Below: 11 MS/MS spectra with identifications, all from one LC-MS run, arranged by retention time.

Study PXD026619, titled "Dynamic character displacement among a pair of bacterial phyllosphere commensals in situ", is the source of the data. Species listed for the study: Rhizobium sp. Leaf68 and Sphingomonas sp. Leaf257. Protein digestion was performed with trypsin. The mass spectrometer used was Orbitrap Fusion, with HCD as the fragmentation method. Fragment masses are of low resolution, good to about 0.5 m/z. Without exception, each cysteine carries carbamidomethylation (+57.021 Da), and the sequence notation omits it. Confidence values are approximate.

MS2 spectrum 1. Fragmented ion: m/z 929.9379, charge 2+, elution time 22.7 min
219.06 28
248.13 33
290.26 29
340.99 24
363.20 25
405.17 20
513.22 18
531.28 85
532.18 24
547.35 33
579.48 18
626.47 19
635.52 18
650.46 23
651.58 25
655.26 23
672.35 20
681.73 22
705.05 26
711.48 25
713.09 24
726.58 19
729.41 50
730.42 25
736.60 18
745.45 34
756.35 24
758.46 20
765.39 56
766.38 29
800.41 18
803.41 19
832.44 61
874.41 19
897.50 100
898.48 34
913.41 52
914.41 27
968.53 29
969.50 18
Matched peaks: 248.13 (y2 +TK) | 363.20 (y3 +D) | 531.28 (y5 +PA) | 729.41 (y7 +PT) | 800.41 (y8 +A) | 897.50 (y9 +P) | 968.53 (y10 +A) | 219.06 (b2 +M(ox)A) | 290.26 (b3 +A) | 405.17 (b4 +D) | 532.18 (y5 M+1) | 730.42 (y7 M+1) | 898.48 (y9 M+1) | 969.50 (y10 M+1)
Best hit: M(ox)AADTAQNAAPAPTPADTK isolated at M+1 (prob. 99%)
Modifications: oxidation on M1; Measured neutral mass: 1857.861 Da (M+1 peak)

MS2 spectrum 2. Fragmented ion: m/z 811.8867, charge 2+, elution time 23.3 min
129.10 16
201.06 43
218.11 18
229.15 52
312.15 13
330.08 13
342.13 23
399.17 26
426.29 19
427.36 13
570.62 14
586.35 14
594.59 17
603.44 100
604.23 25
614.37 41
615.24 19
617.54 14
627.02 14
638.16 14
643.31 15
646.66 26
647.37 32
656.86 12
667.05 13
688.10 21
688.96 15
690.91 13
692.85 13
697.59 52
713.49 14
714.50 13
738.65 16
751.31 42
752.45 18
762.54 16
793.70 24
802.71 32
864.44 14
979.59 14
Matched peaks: 218.11 (y2 +AK) | 426.29 (y4 +HA) | 614.37 (y6 +GM) | 751.31 (y7 +H) | 864.44 (y8 +I) | 979.59 (y9 +D) | 603.44 (y11^2 +PE) | 697.59 (y13^2 +TS) | 229.15 (b2 +VE) | 330.08 (b3 +T) | 643.31 (b6 +SPE) | 129.10 (y1-18) | 312.15 (b3-18) | 399.17 (b4-18) | 201.06 (a2) | 802.71 (parent-18^2) | 615.24 (y6 M+1) | 752.45 (y7 M+1)
Best hit: VETSPEDIHGMHAAK isolated at M+1 (prob. 99%)
Modifications: none; Measured neutral mass: 1621.759 Da (M+1 peak)

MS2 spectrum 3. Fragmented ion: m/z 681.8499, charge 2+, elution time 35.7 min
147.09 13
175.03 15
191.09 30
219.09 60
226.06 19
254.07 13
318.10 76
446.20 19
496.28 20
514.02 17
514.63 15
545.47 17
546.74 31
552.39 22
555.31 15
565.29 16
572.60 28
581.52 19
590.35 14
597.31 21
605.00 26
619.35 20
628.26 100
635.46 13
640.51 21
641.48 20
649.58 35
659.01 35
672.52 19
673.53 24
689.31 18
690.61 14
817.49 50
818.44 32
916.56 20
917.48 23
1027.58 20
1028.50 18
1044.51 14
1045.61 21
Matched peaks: 147.09 (y1 +K) | 552.39 (y4 +YLE) | 689.31 (y5 +H) | 817.49 (y7 +GA) | 916.56 (y8 +V) | 1044.51 (y9 +Q) | 572.60 (y10^2 +V) | 219.09 (b2 +M(ox)A) | 318.10 (b3 +V) | 446.20 (b4 +Q) | 545.47 (b5 +V) | 1027.58 (y9-17) | 514.02 (y9-18^2) | 191.09 (a2) | 672.52 (parent-18^2) | 818.44 (y7 M+1)
Best hit: M(ox)AVQVGAHYLEK isolated at M+1 (prob. 99%)
Modifications: oxidation on M1; Measured neutral mass: 1361.685 Da (M+1 peak)

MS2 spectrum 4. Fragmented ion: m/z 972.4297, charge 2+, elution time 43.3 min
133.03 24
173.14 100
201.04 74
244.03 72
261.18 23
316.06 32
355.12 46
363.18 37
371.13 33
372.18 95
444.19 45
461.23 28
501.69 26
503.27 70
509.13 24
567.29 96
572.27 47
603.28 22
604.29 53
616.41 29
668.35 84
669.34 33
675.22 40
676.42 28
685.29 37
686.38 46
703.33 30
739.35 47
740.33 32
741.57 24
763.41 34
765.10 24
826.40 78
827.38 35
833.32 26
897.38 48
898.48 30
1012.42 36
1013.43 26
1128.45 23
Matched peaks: 363.18 (y3 +TSR) | 567.29 (y5 +GM(ox)) | 668.35 (y6 +T) | 739.35 (y7 +A) | 826.40 (y8 +S) | 897.38 (y9 +A) | 1012.42 (y10 +D) | 686.38 (y13^2 +MLD) | 201.04 (b2 +TV) | 316.06 (b3 +D) | 444.19 (b4 +Q) | 572.27 (b5 +Q) | 703.33 (b6 +M) | 685.29 (b6-18) | 173.14 (a2) | 669.34 (y6 M+1) | 827.38 (y8 M+1) | 898.48 (y9 M+1) | 1013.43 (y10 M+1)
Best hit: TVDQQMLDDASATGM(ox)TSR isolated at M+1 (prob. 99%)
Modifications: oxidation on M15; Measured neutral mass: 1942.845 Da (M+1 peak)

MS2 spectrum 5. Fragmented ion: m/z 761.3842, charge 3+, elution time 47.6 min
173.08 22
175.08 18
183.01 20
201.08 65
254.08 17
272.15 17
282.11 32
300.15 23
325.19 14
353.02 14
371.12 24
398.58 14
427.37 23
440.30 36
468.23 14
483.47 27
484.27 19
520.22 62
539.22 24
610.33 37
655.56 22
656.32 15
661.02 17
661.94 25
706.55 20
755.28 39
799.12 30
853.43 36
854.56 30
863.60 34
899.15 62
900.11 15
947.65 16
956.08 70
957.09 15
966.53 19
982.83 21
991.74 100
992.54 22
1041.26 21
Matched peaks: 175.08 (y1 +R) | 610.33 (y5) | 853.43 (y7 +GW) | 427.37 (y7^2) | 966.53 (y8 +I) | 706.55 (y12^2) | 799.12 (y14^2 +NA) | 863.60 (y15^2 +E) | 899.15 (y16^2 +A) | 956.08 (y17^2 +N) | 991.74 (y18^2 +A) | 1041.26 (y19^2 +V) | 201.08 (b2 +EA) | 300.15 (b3 +V) | 371.12 (b4 +A) | 183.01 (b2-18) | 282.11 (b3-18) | 468.23 (b5-17) | 539.22 (b6-17) | 173.08 (a2) | 272.15 (a3) | 755.28 (parent-18^3)
Best hit: EAVANAENATKTDIGWGHQIR isolated at M+1 (prob. 99%)
Modifications: none; Measured neutral mass: 2281.131 Da (M+1 peak)

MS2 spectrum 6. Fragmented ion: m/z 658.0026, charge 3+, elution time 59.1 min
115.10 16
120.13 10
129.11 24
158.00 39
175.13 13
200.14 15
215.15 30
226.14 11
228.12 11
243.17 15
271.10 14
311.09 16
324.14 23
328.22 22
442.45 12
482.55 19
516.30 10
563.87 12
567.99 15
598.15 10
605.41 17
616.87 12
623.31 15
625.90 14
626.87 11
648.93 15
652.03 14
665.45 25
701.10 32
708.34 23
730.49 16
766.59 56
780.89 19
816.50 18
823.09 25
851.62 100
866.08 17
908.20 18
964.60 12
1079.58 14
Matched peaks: 175.13 (y1 +R) | 708.34 (y6) | 964.60 (y9 +AGK) | 482.55 (y9^2) | 665.45 (y12^2 +HID) | 701.10 (y13^2 +A) | 766.59 (y14^2 +M) | 823.09 (y15^2 +I) | 851.62 (y16^2 +G) | 908.20 (y17^2 +I) | 158.00 (b1 +(carb)-N) | 271.10 (b2 +I) | 328.22 (b3 +G) | 311.09 (b3-17) | 243.17 (a2) | 1079.58 (y10 or b10) | 652.03 (parent-18^3)
Best hit: (carb)-NIGIMAHIDAGKTTTTER (prob. 85%); else something unlisted (prob. 15%)
Modifications: carbamylation on the N-terminus; Measured neutral mass: 1970.986 Da

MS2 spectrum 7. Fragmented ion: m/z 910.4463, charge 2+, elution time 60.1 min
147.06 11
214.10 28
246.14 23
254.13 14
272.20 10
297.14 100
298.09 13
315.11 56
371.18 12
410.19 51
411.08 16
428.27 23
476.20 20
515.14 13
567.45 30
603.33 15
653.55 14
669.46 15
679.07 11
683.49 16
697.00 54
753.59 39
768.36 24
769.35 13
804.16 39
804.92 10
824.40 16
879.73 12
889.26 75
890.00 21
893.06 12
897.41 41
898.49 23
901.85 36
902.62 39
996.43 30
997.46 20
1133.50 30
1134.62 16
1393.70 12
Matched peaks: 246.14 (y2 +AR) | 476.20 (y4 +TE) | 768.36 (y6 +YE) | 897.41 (y7 +E) | 996.43 (y8 +V) | 1133.50 (y9 +H) | 567.45 (y9^2) | 653.55 (y11^2 +TA) | 697.00 (y12^2 +S) | 753.59 (y13^2 +I) | 804.16 (y14^2 +T) | 214.10 (b2 +(carb)-GI) | 315.11 (b3 +T) | 428.27 (b4 +I) | 515.14 (b5 +S) | 824.40 (b8 +TAH) | 297.14 (b3-18) | 410.19 (b4-18) | 669.46 (b7-18) | 901.85 (parent-18^2) | 411.08 (b4-18 M+1) | 769.35 (y6 M+1) | 898.49 (y7 M+1) | 997.46 (y8 M+1) | 1134.62 (y9 M+1)
Best hit: (carb)-GITISTAHVEYETEAR (prob. 90%)
Modifications: carbamylation on the N-terminus; Measured neutral mass: 1818.878 Da

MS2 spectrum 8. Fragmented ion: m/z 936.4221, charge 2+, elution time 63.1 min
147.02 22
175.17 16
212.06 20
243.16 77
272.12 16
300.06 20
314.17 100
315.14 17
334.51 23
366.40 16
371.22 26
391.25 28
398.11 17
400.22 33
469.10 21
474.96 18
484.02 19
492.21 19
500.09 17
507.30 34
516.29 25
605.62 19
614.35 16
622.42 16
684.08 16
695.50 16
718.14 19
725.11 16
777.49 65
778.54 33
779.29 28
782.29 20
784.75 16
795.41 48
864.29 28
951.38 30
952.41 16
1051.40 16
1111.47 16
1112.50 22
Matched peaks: 175.17 (y1 +R) | 391.25 (y3 +SE) | 492.21 (y4 +T) | 777.49 (y7 +PGM) | 864.29 (y8 +S) | 951.38 (y9 +S) | 1111.47 (y10 +C) | 243.16 (b2 +IE) | 314.17 (b3 +A) | 484.02 (b5 +LG) | 778.54 (y7 M+1) | 952.41 (y9 M+1)
Best hit: IEALGEFCSSPGMTSER isolated at M+1 (prob. 99%)
Modifications: only the fixed ones; Measured neutral mass: 1870.830 Da (M+1 peak)

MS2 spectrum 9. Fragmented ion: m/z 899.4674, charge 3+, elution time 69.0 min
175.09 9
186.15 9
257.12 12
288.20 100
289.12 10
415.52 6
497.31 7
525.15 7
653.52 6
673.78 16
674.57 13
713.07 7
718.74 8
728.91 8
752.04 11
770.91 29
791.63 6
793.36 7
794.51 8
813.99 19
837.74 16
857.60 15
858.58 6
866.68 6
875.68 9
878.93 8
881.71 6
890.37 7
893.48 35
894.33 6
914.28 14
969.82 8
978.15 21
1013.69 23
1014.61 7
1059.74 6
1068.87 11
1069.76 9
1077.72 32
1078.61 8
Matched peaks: 175.09 (y1 +R) | 288.20 (y2 +L) | 728.91 (y13^2) | 793.36 (y14^2 +E) | 857.60 (y15^2 +K) | 914.28 (y16^2 +I) | 978.15 (y17^2 +Q) | 1013.69 (y18^2 +A) | 1077.72 (y19^2 +Q) | 718.74 (y19^3) | 752.04 (y20^3 +V) | 770.91 (y21^3 +G) | 813.99 (y22^3 +E) | 837.74 (y23^3 +A) | 186.15 (b2 +AN) | 257.12 (b3 +A) | 525.15 (b6-17) | 875.68 (y24^3 or b17^2) | 893.48 (parent-18^3)
Best hit: ANAEGVQAQIKEQQAAIDRAEADLR isolated at M+1 (prob. 99%)
Modifications: none; Measured neutral mass: 2695.380 Da (M+1 peak)

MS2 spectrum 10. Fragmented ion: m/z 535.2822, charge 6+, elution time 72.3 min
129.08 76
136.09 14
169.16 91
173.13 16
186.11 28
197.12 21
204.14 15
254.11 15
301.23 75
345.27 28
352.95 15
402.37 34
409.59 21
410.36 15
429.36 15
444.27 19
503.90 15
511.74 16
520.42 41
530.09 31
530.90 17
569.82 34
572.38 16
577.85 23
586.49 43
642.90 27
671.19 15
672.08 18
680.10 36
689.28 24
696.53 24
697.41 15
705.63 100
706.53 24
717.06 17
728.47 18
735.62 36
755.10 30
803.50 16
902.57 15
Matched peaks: 204.14 (y2 +GK) | 301.23 (y3 +P) | 429.36 (y4 +K) | 689.28 (y6 +EM) | 902.57 (y8 +NV) | 520.42 (y9^2 +H) | 569.82 (y10^2 +V) | 705.63 (y13^2 +GTI) | 755.10 (y14^2 +V) | 803.50 (y15^2 +P) | 345.27 (b3 +KTD) | 173.13 (b3^2) | 444.27 (b4 +V) | 572.38 (b5 +K) | 586.49 (b11^2) | 642.90 (b12^2 +L) | 735.62 (b14^2 +GQ) | 129.08 (y1-18) | 186.11 (y2-18)
Best hit: KTDVKPGNAMELGQMPVGTIVHNVEMKPGK isolated at M+1 (prob. 98%)
Modifications: none; Measured neutral mass: 3205.650 Da (M+1 peak)

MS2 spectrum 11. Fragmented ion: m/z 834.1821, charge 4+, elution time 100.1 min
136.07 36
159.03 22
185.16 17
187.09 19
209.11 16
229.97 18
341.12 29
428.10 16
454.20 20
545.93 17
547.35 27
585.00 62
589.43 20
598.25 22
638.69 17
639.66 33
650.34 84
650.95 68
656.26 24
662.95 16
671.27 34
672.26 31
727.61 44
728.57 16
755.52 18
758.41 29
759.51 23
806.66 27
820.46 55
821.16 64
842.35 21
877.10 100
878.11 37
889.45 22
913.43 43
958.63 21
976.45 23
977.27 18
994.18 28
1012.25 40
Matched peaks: 671.27 (y6) | 758.41 (y7 +S) | 889.45 (y8 +M) | 976.45 (y9 +S) | 209.11 (b2 +HA) | 650.34 (b13^2) | 727.61 (b15^2 +PG) | 820.46 (b16^2 +W) | 877.10 (b17^2 +L) | 585.00 (b17^3) | 958.63 (b18^2 +Y) | 639.66 (b18^3) | 994.18 (b19^2 +A) | 547.35 (a6 or b16^3) | 136.07 (imm Y) | 159.03 (imm W) | 977.27 (y9 M+1)
Best hit: HALGPVRVETPAAPGWLYAAGELSMSPQDLAK isolated at M+1 (prob. 90%)
Modifications: none; Measured neutral mass: 3332.699 Da (M+1 peak)